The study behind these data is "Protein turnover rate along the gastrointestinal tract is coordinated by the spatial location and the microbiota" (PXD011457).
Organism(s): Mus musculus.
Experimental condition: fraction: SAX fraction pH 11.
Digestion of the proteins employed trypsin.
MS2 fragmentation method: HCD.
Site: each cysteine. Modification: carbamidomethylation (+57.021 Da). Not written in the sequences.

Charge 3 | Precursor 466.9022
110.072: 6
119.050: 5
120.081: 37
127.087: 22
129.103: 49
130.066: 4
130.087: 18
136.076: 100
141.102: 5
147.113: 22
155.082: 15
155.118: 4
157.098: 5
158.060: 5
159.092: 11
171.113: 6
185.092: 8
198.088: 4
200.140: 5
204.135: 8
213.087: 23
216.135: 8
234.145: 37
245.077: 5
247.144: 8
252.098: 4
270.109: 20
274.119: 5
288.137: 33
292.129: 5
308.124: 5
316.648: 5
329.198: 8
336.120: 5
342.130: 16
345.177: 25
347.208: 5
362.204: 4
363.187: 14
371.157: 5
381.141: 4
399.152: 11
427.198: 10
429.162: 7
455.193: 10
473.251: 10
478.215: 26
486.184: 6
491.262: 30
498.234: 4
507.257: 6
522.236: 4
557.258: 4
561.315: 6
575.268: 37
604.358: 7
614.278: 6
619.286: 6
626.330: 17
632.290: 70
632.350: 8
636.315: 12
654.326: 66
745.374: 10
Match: KAFSGYLGPDESK
How sure: 99%
Intensity explained: 85%; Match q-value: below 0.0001; From protein: S-formylglutathione hydrolase (Esd, Q9R0P3); Position in protein: 186-198; Species: Mus musculus; Order taken from the database: K1-A2, S4-G5
Fragment assignments: 136.08 is imm. Y, 632.29 is y6, 654.33 is b6, 129.10 is y1-H2O, 120.08 is imm. F, 234.15 is y2, 575.27 is y5, 288.14 is y5(2+), 491.26 is b5, 478.22 is y4, 345.18 is y3-H2O, 213.09 is int. PD, 147.11 is y1, 127.09 is int. GP-CO, 270.11 is int. GPD, 130.09 is y1-NH3, 626.33 is a6, 342.13 is int. PDE, 155.08 is int. GP, 363.19 is y3, 636.32 is b6-H2O, 399.15 is int. GPDE, 745.37 is y7, 455.19 is int. FSGY, 473.25 is b5-H2O, 216.14 is y2-H2O, 185.09 is int. PD-CO, 329.20 is b3-H2O, 429.16 is int. PDES, 614.28 is y6-H2O, 171.11 is int. LG, 292.13 is int. FSG, 308.12 is int. SGY, 316.65 is y6(2+), 200.14 is b2, 274.12 is int. FSG-H2O, 347.21 is b3, 245.08 is int. DE, 557.26 is y5-H2O
Probably mixed in: RYVAAAFPSACGK/3 at m/z 466.57, with 204.14 is y2, 522.24 is y5, 561.32 is b5, 619.29 is y6, 632.35 is b6